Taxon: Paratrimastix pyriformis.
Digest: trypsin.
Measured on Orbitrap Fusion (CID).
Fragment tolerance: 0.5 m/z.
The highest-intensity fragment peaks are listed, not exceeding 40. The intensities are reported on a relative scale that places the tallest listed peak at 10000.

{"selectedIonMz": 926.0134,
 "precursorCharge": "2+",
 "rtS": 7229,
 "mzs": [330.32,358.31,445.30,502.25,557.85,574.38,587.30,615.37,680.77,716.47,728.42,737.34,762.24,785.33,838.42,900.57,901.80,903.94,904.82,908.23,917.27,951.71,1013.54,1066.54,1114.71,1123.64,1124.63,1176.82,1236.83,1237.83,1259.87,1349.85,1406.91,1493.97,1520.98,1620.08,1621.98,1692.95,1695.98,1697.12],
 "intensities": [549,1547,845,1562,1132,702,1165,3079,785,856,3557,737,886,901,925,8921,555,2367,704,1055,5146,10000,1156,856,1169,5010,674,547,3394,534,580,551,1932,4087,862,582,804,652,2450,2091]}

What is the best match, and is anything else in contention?
(tmt)-QSGLLGDLTYTAAVGR
ID confidence: almost certain

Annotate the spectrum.
  574.38 y6
  737.34 y7
  838.42 y8
  951.71 y9
  1066.54 y10
  1123.64 y11
  1236.83 y12
  1349.85 y13
  1406.91 y14
  1493.97 y15
  358.31 b1
  445.30 b2
  502.25 b3
  615.37 b4
  728.42 b5
  785.33 b6
  900.57 b7
  1013.54 b8
  1114.71 b9
  1520.98 b13
  1620.08 b14
  1259.87 b10-H2O
  330.32 a1
  587.30 a4
  917.27 precursor-H2O++
  1124.63 y11 iso1
  1237.83 y12 iso1

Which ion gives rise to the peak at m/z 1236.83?
The ion y12 gives the peak at m/z 1236.83; it corresponds to the last 12 residues (LGDLTYTAAVGR), charge 1+.

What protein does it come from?
Narbonolide/10-deoxymethynolide synthase PikA1 (PAPYR_8948, A0ABQ8U9J5), residues 1472 to 1487.